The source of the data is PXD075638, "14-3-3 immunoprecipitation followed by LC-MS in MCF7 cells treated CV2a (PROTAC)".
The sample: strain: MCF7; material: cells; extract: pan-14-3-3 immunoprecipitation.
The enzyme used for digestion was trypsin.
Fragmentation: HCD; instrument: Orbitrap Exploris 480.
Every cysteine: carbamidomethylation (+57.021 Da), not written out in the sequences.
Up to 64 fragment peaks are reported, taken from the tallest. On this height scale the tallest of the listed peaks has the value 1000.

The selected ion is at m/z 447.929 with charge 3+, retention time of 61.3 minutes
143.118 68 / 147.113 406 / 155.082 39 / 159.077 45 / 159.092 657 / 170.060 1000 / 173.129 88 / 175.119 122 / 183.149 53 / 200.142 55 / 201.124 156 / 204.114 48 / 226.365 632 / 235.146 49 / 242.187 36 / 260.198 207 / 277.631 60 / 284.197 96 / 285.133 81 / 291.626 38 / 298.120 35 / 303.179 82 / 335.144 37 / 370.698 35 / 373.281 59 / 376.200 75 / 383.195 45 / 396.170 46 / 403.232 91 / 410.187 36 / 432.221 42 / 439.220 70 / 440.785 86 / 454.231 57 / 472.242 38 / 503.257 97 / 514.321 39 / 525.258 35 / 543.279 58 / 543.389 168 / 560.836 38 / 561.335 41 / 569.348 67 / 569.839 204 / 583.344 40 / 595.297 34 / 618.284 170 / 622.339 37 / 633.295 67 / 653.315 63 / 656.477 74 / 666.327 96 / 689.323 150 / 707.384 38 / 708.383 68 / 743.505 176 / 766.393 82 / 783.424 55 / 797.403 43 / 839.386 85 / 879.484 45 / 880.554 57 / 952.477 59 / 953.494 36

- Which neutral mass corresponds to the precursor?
  It comes to 1340.765 Da, via (m/z − 1.00728) × 3.

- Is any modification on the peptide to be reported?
  None.

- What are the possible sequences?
  WQFHSIGLILK 99%

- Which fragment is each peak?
  y1 +K	147.113
y2 +L	260.198
y3 +I	373.281
y5 +GL	543.389
y6 +I	656.477
y7 +S	743.505
y8 +H	880.554
y8^2+	440.785
y9^2+ +F	514.321
y2-H2O	242.187
y10-H2O^2+	569.348
y10-NH3^2+	569.839
b2-NH3	298.120
b4-NH3^2+	291.626
b5-NH3^2+	335.144
b7-NH3	839.386
b8-NH3	952.477
int(IGL)	284.197
imm W	159.092

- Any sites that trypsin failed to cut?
  It has none.

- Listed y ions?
  y1, y2, y3, y5, y6, y7, y8 and y9.

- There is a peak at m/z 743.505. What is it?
  The annotation at m/z 743.505 is y7, which stands for the last 7 residues (SIGLILK), charge 1+.